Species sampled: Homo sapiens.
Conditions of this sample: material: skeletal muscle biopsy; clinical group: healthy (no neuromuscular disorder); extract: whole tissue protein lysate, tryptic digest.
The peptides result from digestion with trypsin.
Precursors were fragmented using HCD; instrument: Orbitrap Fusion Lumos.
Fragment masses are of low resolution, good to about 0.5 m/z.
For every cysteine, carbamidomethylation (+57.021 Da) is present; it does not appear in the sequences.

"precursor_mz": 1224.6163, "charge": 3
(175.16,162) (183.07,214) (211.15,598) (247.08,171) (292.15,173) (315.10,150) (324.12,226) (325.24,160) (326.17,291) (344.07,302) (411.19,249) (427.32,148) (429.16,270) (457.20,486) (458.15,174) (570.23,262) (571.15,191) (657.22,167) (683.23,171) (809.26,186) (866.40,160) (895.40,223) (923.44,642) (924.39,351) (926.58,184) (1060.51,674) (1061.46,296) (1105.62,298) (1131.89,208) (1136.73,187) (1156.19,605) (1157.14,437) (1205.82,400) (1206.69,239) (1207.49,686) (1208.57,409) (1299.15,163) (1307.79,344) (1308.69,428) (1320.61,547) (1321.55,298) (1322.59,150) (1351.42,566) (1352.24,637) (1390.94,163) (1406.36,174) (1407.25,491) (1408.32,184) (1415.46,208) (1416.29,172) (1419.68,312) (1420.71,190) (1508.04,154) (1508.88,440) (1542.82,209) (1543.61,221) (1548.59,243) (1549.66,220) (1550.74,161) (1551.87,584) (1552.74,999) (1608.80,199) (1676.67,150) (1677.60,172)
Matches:
#1 MDPLISWQSGFVTGTFDLQEVLFHGGSSFTVLR [high]
Formula: C169H251N41O49S
Error: +3.8 ppm
Share of listed intensity explained: 56%
Cleavages seen: 20 of 32
Protein: Protein-cysteine N-palmitoyltransferase HHAT-like protein (HHATL, Q9HCP6)
Residues: 154-186
Species: Homo sapiens
Stretches of unproven order: M1-D2, G10-F11, G14-D17, L18-E20, S27-L32
Labelled peaks: 175.16 y1, 247.08 b2, 344.07 b3, 429.16 a4, 457.20 b4, 458.15 b4 M+1, 570.23 b5, 657.22 b6, 809.26 y7, 866.40 y8, 895.40 y16^2, 923.44 y9, 924.39 y9 M+1, 1060.51 y10, 1061.46 y10 M+1, 1105.62 y20^2, 1156.19 y21^2, 1205.82 y22^2, 1207.49 y11, 1208.57 y11 M+1, 1299.15 y24-NH3^2 or y24-H2O^2, 1307.79 y24^2, 1320.61 y12, 1321.55 y12 M+1, 1351.42 y25^2, 1406.36 y26-H2O^2, 1415.46 y26^2, 1419.68 y13, 1420.71 y13 M+1, 1508.04 y27^2, 1542.82 y28-H2O^2, 1551.87 y28^2, 1608.80 y29^2